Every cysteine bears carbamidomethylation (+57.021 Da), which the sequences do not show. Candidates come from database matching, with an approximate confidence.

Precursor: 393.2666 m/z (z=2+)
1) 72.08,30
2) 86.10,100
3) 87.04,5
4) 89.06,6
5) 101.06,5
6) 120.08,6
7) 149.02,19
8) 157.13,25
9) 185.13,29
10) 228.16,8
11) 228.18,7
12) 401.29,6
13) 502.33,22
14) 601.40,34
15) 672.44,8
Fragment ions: 401.29 y3; 502.33 y4; 601.40 y5; 672.44 y6; 185.13 b2; 157.13 a2; 72.08 immonium V; 86.10 immonium L/I
Peptide candidates: {"LAVTLLR": "99%"}
Formula: C36H68N10O9
Precursor mass error: +2.0 ppm
Explained intensity: 82%
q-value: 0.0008
Source protein: Acid phosphatase (CCNA_00363, A0A0H3C548)
Residues: 103-109
Organism: Caulobacter vibrioides
Order not fixed by the main ion series: L5-R7

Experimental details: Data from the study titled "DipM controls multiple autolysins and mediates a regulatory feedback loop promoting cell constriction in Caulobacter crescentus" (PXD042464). Organism: Caulobacter vibrioides. Experimental condition: strain: NA1000 derivative; material: cells; extract: anti-FLAG co-immunoprecipitation after formaldehyde crosslinking. Digestion enzyme: trypsin. Instrument used: Q Exactive Plus. Fragmentation used: HCD.